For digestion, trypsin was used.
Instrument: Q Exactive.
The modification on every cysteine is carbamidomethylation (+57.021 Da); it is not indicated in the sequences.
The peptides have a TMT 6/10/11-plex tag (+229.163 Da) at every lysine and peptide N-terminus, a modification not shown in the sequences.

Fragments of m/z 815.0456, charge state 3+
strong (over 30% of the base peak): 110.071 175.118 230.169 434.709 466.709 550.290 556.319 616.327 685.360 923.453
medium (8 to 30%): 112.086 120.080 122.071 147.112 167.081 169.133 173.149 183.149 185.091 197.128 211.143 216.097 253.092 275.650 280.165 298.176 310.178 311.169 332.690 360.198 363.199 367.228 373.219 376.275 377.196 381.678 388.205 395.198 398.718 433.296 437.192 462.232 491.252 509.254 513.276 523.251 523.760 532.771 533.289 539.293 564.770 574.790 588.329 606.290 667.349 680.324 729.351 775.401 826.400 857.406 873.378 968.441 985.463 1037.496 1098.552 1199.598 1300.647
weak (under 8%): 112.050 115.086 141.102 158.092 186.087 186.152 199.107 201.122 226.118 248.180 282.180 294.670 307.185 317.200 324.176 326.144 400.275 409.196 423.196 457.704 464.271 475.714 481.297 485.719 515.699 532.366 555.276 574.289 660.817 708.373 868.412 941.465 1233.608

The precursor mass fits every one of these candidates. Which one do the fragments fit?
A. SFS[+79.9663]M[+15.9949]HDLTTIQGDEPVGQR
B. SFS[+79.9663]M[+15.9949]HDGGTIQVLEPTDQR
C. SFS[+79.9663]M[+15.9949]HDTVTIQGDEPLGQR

SFS[+79.9663]M[+15.9949]HDLTTIQGDEPVGQR, listed as A.

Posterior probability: 0.98
Labelled peaks: 175.118 is y1 +R | 360.198 is y3 +GQ | 556.319 is y5 +PV | 685.360 is y6 +E | 857.406 is y8 +GD | 985.463 is y9 +Q | 1098.552 is y10 +I | 1199.598 is y11 +T | 1300.647 is y12 +T | 317.200 is b1 +S | 464.271 is b2 +F | 515.699 is b6++ | 158.092 is y1-NH3 | 539.293 is y5-NH3 | 667.349 is y6-H2O | 968.441 is y9-NH3 | 533.289 is b3-H3PO4 | 680.324 is b4-H3PO4 | 409.196 is b5-H3PO4++ | 466.709 is b6-H3PO4++ | 523.251 is b7-H3PO4++ | 110.071 is imm H | 112.086 is imm R-NH3 | 120.080 is imm F | 230.169 is intact tag